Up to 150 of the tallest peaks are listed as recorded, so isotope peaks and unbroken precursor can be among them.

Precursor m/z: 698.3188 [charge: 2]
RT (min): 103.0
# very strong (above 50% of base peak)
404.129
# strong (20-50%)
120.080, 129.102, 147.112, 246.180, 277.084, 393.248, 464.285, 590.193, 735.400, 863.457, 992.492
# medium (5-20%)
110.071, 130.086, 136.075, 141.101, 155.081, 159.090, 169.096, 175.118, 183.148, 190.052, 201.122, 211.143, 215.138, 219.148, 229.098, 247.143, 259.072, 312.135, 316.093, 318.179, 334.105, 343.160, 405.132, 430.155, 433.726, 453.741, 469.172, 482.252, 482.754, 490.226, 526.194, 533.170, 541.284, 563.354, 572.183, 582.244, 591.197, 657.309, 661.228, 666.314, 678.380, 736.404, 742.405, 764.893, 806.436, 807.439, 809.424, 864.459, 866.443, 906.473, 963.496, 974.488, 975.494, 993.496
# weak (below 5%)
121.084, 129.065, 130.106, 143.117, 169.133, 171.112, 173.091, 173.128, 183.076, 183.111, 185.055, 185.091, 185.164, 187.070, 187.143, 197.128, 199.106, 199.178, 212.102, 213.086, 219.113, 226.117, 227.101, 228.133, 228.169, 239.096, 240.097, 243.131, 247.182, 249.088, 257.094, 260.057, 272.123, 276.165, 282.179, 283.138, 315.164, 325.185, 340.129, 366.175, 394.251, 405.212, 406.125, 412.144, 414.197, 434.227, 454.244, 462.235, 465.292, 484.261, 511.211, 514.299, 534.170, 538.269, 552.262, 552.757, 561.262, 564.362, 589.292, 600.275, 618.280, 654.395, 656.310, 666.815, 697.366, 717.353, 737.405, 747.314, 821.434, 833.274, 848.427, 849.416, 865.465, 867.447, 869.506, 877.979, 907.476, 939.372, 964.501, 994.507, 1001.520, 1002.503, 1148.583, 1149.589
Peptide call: C(+39.99)LM(+15.99)EGAGDVAFVK (more likely than not)
Peak annotations: 404.129: b3, 863.457: y9, 735.400: y7, 120.080: Imm-F, 129.102: y1-H2O, 147.112: y1, 992.492: y10, 277.084: int(M(+15.99)E), 590.193: b5, 393.248: y3, 246.180: y2, 464.285: y4, 563.354: y5, 806.436: y8, 130.086: y1-NH3, 533.170: b4, 405.132: b3 M+1, 334.105: int(M(+15.99)EG), 864.459: y9 M+1, 736.404: y7 M+1, 219.148: int(FV-CO), 993.496: y10 M+1, 526.194: b5-CH4SO, 974.488: y10-H2O, 469.172: b4-CH4SO, 259.072: int(M(+15.99)E-H2O), 661.228: b6, 666.314: precursor-CH4SO 2+, 343.160: int(AGDV), 229.098: a2, 807.439: y8 M+1, 678.380: y6, 591.197: b5 M+1, 572.183: b5-H2O, 247.143: int(FV), 318.179: int(VAF), 316.093: int(M(+15.99)EG-H2O), 975.494: y10-H2O M+1, 340.129: b3-CH4SO, 187.070: int(EG), 394.251: y3 M+1, 143.117: int(VA-CO), 249.088: int(M(+15.99)E-CO), 257.094: b2, 228.169: y2-H2O, 666.815: precursor-CH4SO 2+ M+1, 564.362: y5 M+1, 534.170: b4 M+1, 465.292: y4 M+1, 561.262: y11-H2O 2+, 219.113: int(AF), 171.112: int(VA), 865.465: y9 M+2, 272.123: int(GDV), 833.274: b8, 129.065: int(GA), 737.405: y7 M+2, 121.084: Imm-F M+1, 994.507: y10 M+2, 247.182: y2 M+1, 130.106: y1-H2O M+1

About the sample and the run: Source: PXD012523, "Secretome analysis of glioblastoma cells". Sampled organism(s): Homo sapiens. Conditions of this sample: strain: LN308 glioblastoma cell line; material: conditioned medium (secretome); medium: serum-free DMEM; extract: ethanol-precipitated proteins, tryptic digest. The proteins were cleaved with trypsin. Note that the data were acquired on Q Exactive with HCD fragmentation.